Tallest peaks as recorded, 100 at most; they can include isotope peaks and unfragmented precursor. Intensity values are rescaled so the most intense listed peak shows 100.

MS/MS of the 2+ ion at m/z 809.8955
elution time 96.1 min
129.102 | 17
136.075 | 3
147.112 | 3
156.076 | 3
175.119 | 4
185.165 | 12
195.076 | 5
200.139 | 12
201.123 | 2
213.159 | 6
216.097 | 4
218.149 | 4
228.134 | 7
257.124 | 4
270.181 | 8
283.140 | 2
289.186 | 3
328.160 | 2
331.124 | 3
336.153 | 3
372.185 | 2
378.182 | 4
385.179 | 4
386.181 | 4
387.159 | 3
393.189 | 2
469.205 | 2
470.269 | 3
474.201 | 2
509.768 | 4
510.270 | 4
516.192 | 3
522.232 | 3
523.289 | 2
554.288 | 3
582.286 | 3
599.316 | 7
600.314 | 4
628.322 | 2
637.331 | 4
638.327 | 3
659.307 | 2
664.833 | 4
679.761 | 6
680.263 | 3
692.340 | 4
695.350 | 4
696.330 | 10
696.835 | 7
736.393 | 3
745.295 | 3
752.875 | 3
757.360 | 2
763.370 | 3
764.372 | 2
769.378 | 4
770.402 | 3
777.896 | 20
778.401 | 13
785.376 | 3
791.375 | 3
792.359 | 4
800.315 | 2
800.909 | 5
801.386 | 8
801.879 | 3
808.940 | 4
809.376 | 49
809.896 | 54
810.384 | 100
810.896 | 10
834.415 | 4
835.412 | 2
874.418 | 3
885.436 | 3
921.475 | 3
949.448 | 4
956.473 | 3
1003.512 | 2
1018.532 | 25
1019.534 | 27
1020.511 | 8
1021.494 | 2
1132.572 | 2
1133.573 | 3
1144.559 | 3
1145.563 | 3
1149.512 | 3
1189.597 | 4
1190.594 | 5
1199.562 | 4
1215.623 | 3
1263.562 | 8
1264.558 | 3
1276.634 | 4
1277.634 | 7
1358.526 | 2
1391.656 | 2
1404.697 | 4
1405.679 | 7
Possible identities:
* (+57.02)-GLKNEADAAAVEAM(+15.99)R, probability 80%
Ion assignments:
ion	m/z
y1 +R	175.119
y3 +AM(+15.99)	393.189
y4 +E	522.232
y6 +AV	692.340
y7 +A	763.370
y8 +A	834.415
y9 +D	949.448
y11 +EA	1149.512
y12 +N	1263.562
y13 +K	1391.656
y13++	696.330
y14++ +L	752.875
b2 +(+57.02)-GL	228.134
b4 +KN	470.269
b5 +E	599.316
b7 +AD	785.376
y9-CH4SO	885.436
y10-CH4SO	956.473
y12-CH4SO	1199.562
b5-NH3	582.286
a2	200.139
parent-CH4SO++	777.896
parent-NH3++	801.386
parent++	809.896
int(KNE)	372.185
b5 isotope	600.314
y13++ isotope	696.835
y7 isotope	764.372
parent-CH4SO++ isotope	778.401
y8 isotope	835.412
y12 isotope	1264.558

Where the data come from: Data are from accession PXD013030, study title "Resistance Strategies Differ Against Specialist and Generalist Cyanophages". The sample: organism: Synechococcus; treatment: cyanophage infection. Protease used: trypsin. MS instrument: Q Exactive | fragmentation: HCD.